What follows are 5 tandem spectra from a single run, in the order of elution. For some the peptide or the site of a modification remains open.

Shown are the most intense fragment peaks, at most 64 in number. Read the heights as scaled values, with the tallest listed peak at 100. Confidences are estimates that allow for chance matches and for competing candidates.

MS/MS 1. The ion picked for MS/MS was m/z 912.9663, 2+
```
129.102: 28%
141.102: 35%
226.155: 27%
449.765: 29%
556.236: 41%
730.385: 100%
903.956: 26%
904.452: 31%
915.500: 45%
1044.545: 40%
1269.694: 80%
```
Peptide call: APSGENPKEGKPQAGTTR
Assignment confidence: 0.60
Alternative assignments: none of these, 0.40
Marked peaks:
a2+ 141.102
internal PK 226.155
b6+ 556.236
y7+ 730.385
prec-H2O++ 903.956
prec-NH3++ 904.452
y9+ 915.500
y10+ 1044.545
y12+ 1269.694

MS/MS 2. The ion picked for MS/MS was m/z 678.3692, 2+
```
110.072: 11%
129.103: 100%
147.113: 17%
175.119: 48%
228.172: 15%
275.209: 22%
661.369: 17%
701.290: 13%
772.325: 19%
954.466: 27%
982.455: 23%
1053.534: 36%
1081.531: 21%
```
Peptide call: DGQERDAPIVKK
Assignment confidence: 0.90
Alternative assignments: none found
Backbone bonds with an ion: 5 of 11 | Organism: Equus caballus
Marked peaks:
y1-H2O+ 129.103
y1+ 147.113
y2+ 275.209
b6+ 701.290
b7+ 772.325
a9+ 954.466
b9+ 982.455
a10+ 1053.534
b10+ 1081.531

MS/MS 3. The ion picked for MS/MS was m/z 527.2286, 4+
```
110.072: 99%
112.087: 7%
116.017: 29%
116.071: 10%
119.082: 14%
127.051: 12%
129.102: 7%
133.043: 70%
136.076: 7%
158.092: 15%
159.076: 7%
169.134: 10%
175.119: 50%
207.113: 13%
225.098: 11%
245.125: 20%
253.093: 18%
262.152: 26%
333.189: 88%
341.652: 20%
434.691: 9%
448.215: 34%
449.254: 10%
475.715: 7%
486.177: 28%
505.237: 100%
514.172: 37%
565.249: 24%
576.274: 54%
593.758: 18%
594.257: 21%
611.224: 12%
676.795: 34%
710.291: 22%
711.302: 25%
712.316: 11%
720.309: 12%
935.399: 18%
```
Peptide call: TC[+57.0215]DHPVPQHGGPSC[+57.0215]AGDASR
Assignment confidence: 0.99
Alternative assignments: none found
Backbone bonds with an ion: 12 of 19 | Organism: Equus caballus
Marked peaks:
immonium H 110.072
immonium R-NH3 112.087
immonium C(cam) 133.043
y1-NH3+ 158.092
internal AS 159.076
y1+ 175.119
internal DH-CO 225.098
y2-NH3+ 245.125
internal DH 253.093
y2+ 262.152
y3+ 333.189
y4+ 448.215
a4+ 486.177
y5+ 505.237
b4+ 514.172
b10++ 565.249
y6+ 576.274
b11++ 593.758
b11++ isotope 594.257
b5+ 611.224
b13-H2O++ 676.795
b6+ 710.291
b8+ 935.399

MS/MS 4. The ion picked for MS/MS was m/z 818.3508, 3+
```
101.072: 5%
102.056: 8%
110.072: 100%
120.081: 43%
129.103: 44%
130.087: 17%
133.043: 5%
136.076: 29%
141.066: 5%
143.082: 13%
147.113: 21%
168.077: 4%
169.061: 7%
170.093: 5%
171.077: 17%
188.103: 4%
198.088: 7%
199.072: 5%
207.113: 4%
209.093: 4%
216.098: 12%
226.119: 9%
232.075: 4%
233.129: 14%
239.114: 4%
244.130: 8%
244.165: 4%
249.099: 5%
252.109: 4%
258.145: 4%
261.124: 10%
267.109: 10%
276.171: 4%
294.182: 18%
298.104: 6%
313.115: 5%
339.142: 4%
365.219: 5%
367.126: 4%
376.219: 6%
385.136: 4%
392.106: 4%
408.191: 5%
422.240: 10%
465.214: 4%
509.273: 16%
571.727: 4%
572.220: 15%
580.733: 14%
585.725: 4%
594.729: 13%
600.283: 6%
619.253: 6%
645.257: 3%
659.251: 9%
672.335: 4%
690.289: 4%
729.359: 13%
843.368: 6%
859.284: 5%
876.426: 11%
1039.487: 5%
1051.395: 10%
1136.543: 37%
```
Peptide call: none found

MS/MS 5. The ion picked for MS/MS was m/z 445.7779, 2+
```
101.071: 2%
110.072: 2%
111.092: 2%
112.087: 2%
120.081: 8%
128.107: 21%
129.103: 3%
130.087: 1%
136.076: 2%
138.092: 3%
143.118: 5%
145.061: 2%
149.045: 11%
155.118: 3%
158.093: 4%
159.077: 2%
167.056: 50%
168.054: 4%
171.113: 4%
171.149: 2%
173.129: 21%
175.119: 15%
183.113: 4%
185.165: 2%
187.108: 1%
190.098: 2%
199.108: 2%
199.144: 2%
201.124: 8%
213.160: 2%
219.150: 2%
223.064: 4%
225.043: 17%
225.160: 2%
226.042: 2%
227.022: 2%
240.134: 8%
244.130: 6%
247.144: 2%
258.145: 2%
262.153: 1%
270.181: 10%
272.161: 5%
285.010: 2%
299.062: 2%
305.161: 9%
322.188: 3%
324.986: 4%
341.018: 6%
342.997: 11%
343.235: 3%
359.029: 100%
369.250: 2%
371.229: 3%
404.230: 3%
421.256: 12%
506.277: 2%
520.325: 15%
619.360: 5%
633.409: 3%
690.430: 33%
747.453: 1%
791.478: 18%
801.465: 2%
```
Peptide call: VTGLVVFR
Assignment confidence: 0.99
Alternative assignments: none found
Backbone bonds with an ion: 7 of 7 | Organism: Equus caballus
Marked peaks:
immonium R-NH3 112.087
immonium F 120.081
y1-NH3+ 158.093
a2+ 173.129
y1+ 175.119
b2-H2O+ 183.113
b2+ 201.124
b3-H2O+ 240.134
b3+ 258.145
internal GLV 270.181
internal TGL 272.161
y2-NH3+ 305.161
y2+ 322.188
a4+ 343.235
internal GLVV 369.250
b4+ 371.229
y3-NH3+ 404.230
y3+ 421.256
y4+ 520.325
y5+ 633.409
y6+ 690.430
y7+ 791.478

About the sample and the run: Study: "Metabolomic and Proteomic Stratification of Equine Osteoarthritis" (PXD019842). Organism(s): Equus caballus. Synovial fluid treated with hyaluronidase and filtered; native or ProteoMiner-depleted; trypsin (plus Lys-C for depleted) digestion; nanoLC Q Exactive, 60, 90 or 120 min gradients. Recorded for this sample: material: synovial fluid; extract: native (no depletion). Protein digestion was performed with trypsin. Instrument for these spectra: Q Exactive.